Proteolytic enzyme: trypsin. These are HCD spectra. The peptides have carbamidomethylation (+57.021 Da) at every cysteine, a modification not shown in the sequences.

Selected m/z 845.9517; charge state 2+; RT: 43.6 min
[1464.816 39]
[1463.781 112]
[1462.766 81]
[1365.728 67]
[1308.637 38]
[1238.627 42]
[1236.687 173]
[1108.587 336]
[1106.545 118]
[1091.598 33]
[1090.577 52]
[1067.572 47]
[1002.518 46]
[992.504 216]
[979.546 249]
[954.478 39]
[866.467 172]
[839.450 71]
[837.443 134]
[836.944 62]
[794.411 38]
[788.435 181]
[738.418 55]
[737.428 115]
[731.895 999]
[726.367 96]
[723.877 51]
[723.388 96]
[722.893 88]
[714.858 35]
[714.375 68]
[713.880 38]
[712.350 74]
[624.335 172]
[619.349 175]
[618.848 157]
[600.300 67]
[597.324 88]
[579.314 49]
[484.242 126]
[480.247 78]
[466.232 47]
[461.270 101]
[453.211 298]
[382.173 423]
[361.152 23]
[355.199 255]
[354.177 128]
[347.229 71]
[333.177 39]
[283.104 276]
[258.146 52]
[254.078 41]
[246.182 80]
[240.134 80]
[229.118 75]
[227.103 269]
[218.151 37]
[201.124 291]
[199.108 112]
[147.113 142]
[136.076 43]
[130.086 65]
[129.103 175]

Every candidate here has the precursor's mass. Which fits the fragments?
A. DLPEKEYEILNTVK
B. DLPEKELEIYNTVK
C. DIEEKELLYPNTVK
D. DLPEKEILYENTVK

Chosen: B (DLPEKELEIYNTVK).

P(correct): 99%
What each peak is:
* 731.895 = y12++
* 1108.587 = y9
* 201.124 = a2
* 227.103 = PE internal
* 355.199 = PEK internal
* 979.546 = y8
* 788.435 = y13++
* 619.349 = y10++ iso1
* 129.103 = y1-H2O
* 1236.687 = y10
* 624.335 = y5
* 866.467 = y7
* 618.848 = y10++
* 147.113 = y1
* 837.443 = p-NH3++
* 484.242 = PEKE internal
* 737.428 = y6
* 1463.781 = y12 iso1
* 199.108 = PE-CO internal
* 461.270 = y4
* 726.367 = PEKELE internal
* 723.388 = y12-NH3++
* 722.893 = y12-H2O++
* 597.324 = PEKEL internal
* 1462.766 = y12
* 240.134 = EK-H2O internal
* 246.182 = y2
* 229.118 = b2
* 712.350 = b6
* 347.229 = y3
* 1365.728 = y11
* 130.086 = y1-NH3
* 836.944 = p-H2O++
* 258.146 = EK internal
* 1090.577 = y9-H2O
* 1067.572 = b9
* 136.076 = imm. Y
* 954.478 = b8
* 714.858 = b12-NH3++